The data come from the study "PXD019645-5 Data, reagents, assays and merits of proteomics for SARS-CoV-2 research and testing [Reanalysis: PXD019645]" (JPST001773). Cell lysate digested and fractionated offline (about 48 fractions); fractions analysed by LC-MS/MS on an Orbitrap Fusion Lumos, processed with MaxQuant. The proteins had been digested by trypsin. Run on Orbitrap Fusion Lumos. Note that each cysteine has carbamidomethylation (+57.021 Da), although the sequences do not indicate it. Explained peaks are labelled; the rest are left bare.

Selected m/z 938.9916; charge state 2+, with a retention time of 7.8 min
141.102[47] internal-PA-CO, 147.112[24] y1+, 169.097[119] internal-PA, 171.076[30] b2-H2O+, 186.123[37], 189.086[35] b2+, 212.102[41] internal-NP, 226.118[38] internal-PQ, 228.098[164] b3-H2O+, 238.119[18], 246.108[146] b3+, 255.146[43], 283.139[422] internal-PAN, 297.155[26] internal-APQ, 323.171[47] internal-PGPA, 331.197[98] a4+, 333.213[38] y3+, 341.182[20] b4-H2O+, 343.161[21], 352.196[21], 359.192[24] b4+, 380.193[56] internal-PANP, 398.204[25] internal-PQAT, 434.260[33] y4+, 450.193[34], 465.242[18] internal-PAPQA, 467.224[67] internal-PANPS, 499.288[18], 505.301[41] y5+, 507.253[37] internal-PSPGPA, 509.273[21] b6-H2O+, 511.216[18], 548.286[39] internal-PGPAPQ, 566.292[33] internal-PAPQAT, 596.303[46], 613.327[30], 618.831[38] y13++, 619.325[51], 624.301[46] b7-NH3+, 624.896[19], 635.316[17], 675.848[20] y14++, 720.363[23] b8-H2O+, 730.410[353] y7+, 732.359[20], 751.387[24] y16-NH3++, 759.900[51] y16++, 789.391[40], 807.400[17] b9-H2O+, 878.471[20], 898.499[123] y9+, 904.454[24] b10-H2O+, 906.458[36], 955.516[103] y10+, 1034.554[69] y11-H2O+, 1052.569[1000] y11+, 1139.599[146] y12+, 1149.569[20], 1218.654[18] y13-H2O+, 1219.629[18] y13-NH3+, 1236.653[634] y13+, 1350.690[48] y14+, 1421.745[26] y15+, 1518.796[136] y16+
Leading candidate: TSGLPANPSPGPAPQATSVK
Assignment confidence: very strong, 99%
PTMs: none
Chemical formula: C81H133N23O28
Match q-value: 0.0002
Stretches of unproven order: T1-S2, P12-A13, P14-Q15, S18-V19